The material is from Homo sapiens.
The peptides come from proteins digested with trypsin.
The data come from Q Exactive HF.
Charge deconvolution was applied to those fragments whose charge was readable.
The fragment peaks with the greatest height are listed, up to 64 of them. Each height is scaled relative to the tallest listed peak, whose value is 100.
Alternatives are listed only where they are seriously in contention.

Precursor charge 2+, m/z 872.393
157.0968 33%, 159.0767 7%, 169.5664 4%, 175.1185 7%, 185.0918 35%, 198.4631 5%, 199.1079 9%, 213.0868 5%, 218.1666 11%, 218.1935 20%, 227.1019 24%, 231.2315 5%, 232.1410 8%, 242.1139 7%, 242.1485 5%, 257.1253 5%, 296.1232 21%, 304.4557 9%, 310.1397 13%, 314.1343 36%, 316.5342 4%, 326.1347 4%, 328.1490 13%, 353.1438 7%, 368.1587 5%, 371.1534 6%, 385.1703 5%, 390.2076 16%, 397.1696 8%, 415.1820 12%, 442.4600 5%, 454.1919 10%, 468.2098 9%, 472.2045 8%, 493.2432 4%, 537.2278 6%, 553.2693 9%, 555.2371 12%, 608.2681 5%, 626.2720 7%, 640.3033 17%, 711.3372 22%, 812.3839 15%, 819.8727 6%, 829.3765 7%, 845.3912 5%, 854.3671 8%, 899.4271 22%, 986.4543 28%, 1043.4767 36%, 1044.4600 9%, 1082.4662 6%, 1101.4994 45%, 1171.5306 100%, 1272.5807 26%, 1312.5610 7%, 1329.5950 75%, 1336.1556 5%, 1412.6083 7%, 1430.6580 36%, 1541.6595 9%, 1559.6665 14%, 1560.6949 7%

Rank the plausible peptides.
SPETGTAGGSSTASYSAGR
Reliability: firm
Not ruled out: nothing close

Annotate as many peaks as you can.
1171.5306  y13
1329.5950  y15
314.1343  b3
1430.6580  y16
1043.4767  y11
185.0918  b2
157.0968  a2
986.4543  y10
1272.5807  y14
227.1019  int(PE)
899.4271  y9
711.3372  y7
296.1232  b3-H2O
640.3033  y6
390.2076  y4
812.3839  y8
1559.6665  y17
328.1490  int(PET)
310.1397  int(PET-H2O)
415.1820  b4
555.2371  b6-H2O
454.1919  b5-H2O
553.2693  y5
199.1079  int(PE-CO)
1541.6595  y17-H2O
232.1410  y2
472.2045  b5
397.1696  b4-H2O
626.2720  b7-H2O
159.0767  int(TG)
175.1185  y1
1312.5610  y15-NH3
1082.4662  y12-H2O
819.8727  y18-H2O++
385.1703  int(PETG)